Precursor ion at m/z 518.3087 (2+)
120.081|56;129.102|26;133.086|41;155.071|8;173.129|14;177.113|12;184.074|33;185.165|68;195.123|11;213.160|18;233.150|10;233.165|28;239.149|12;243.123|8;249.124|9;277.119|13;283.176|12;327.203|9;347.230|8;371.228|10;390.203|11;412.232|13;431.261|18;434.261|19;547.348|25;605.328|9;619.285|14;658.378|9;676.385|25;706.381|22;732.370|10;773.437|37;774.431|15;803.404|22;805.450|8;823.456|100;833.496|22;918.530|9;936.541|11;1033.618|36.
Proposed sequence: VLFELSKTV
Posterior probability: 99%
Formula: C49H82N10O14; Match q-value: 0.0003; Protein's organism: Homo sapiens; Measured neutral mass: 1034.603 Da; Stretches of unproven order: K7-T8
Peak identities: {"120.081": "imm. F", "185.165": "a2", "213.160": "b2", "249.124": "internal-FE-CO", "277.119": "internal-FE", "347.230": "y3", "390.203": "internal-LFE", "412.232": "y7(2+)", "434.261": "y4", "547.348": "y5", "658.378": "y6-H2O", "676.385": "y6", "805.450": "y7-H2O", "823.456": "y7", "918.530": "b8", "936.541": "y8"}

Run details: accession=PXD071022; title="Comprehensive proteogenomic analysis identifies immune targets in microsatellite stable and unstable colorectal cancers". The sample derives from Homo sapiens. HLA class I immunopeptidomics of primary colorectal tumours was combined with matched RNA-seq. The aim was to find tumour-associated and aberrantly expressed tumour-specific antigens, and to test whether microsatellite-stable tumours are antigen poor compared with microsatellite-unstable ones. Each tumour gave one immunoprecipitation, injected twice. Experimental condition: material: primary tumor tissue (colon); clinical group: colorectal adenocarcinoma; extract: HLA class I peptides (W6/32 immunoprecipitation). Proteolytic digestion was not part of the sample preparation. What were the spectra measured on? Orbitrap Ascend.